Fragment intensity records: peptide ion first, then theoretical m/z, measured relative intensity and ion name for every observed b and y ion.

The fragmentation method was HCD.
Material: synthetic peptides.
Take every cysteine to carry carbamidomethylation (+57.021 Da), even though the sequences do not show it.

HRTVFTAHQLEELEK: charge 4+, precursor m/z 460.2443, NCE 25
147.113 50 y1
198.111 6 b3^2
247.645 12 b4^2
276.155 12 y2
317.503 25 b8^3
321.180 6 b5^2
360.190 100 b9^3
371.703 12 b6^2
389.239 19 y3
397.884 19 b10^3
407.222 25 b7^2
440.898 25 b11^3
444.737 12 y7^2
475.751 75 b8^2
483.913 31 b12^3
494.283 6 b4
513.267 6 y8^2
518.282 25 y4
539.781 44 b9^2
596.323 12 b10^2
599.309 19 y10^2
641.352 12 b5
647.325 62 y5
660.844 31 b11^2
672.843 19 y11^2
725.365 100 b12^2
760.409 50 y6
781.907 31 b13^2
813.437 44 b7
888.467 12 y7

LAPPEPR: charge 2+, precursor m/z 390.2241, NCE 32
175.119 4 y1
185.128 9 b2
249.637 26 y4^2
272.172 58 y2
298.164 68 y5^2
401.214 4 y3
498.267 100 y4
595.320 47 y5
666.357 2 y6

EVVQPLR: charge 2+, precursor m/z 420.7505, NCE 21
175.119 6 y1
229.118 16 b2
257.161 5 y4^2
288.203 1 y2
306.695 19 y5^2
328.187 3 b3
385.256 100 y3
456.245 1 b4
513.314 36 y4
612.383 39 y5

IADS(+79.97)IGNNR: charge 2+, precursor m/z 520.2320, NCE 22
175.119 4 y1
185.128 49 b2
289.162 5 y2
300.155 19 b3
403.205 8 y3
428.171 14 y7^2
460.226 100 y4
463.690 33 y8^2
467.154 4 b4
573.310 16 y5
580.238 2 b5
740.309 18 y6
855.336 69 y7
926.373 43 y8

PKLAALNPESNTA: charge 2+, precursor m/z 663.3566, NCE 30
191.103 41 y2
226.155 35 b2
305.146 6 y3
339.239 22 b3
354.724 1 b7^2
392.178 7 y4
403.250 4 b8^2
410.276 20 b4
467.771 9 b9^2
481.313 25 b5
511.287 6 b10^2
521.220 1 y5
568.309 18 b11^2
594.397 64 b6
618.273 82 y6
618.833 32 b12^2
708.440 100 b7
732.316 14 y7
805.493 4 b8
845.400 3 y8
916.437 2 y9
934.536 28 b9
987.474 2 y10
1021.568 19 b10
1135.611 24 b11

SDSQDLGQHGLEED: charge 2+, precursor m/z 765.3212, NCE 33
134.045 37 y1
203.066 100 b2
263.087 20 y2
290.098 23 b3
418.157 10 b4
533.184 37 b5
646.268 9 b6
699.294 74 y6
884.374 96 y8
968.407 14 b9
997.458 50 y9
1025.428 29 b10
1112.485 86 y10
1138.512 32 b11
1267.555 22 b12
1327.576 16 y12

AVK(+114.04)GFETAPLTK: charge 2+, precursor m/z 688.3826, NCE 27
147.113 4 y1
171.113 5 b2
248.160 8 y2
361.245 2 y3
413.251 39 b3
458.297 37 y4
470.272 3 b4
529.334 8 y5
603.330 100 y10^2
617.341 4 b5
630.382 12 y6
652.864 10 y11^2
746.383 2 b6
759.425 15 y7
847.431 2 b7
906.493 14 y8
918.468 9 b8
963.515 86 y9
1128.605 3 b10
1205.652 14 y10
1229.652 2 b11